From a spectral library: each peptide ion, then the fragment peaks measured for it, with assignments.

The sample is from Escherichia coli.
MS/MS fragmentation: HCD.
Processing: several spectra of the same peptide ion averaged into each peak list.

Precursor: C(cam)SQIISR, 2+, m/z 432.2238
#1 60.05 [6] Imm-S
#2 70.07 [30]
#3 72.08 [29]
#4 74.06 [11]
#5 84.04 [22] Imm-Q-17
#6 84.08 [19]
#7 86.10 [51] Imm-L/I
#8 87.06 [7]
#9 98.98 [70]
#10 101.07 [63] Imm-Q
#11 102.06 [6]
#12 110.07 [18]
#13 111.06 [6]
#14 116.02 [11]
#15 129.07 [18]
#16 129.10 [30]
#17 130.09 [18]
#18 133.04 [100] a1
#19 136.08 [12]
#20 139.05 [6]
#21 147.11 [31]
#22 148.08 [11]
#23 157.06 [39]
#24 158.09 [7] y1-17
#25 161.04 [6]
#26 173.13 [9]
#27 175.05 [14]
#28 175.12 [43] y1
#29 181.10 [10]
#30 193.10 [32]
#31 197.13 [6]
#32 202.06 [7]
#33 203.05 [16]
#34 208.11 [8]
#35 208.95 [15]
#36 209.09 [12]
#37 210.95 [20]
#38 216.10 [8] SQ internal
#39 220.07 [57] a2
#40 230.06 [10] b2-18
#41 231.04 [9]
#42 245.12 [13] y2-17
#43 248.07 [31] b2
#44 258.14 [8]
#45 262.15 [61] y2
#46 276.15 [5]
#47 299.69 [16] y5-18^2
#48 323.13 [13]
#49 341.09 [11]
#50 358.12 [22] b3-18
#51 359.10 [8] b3-17
#52 375.23 [86] y3
#53 376.13 [27] b3
#54 377.20 [10]
#55 414.71 [10]
#56 423.21 [46] precursor-18^2
#57 470.31 [33] y4-18
#58 488.32 [87] y4
#59 598.36 [6] y5-18
#60 599.35 [25] y5-17
#61 616.38 [75] y5
#62 638.31 [5]
#63 686.39 [6] y6-17
#64 703.41 [39] y6
Match confidence: confident, 99%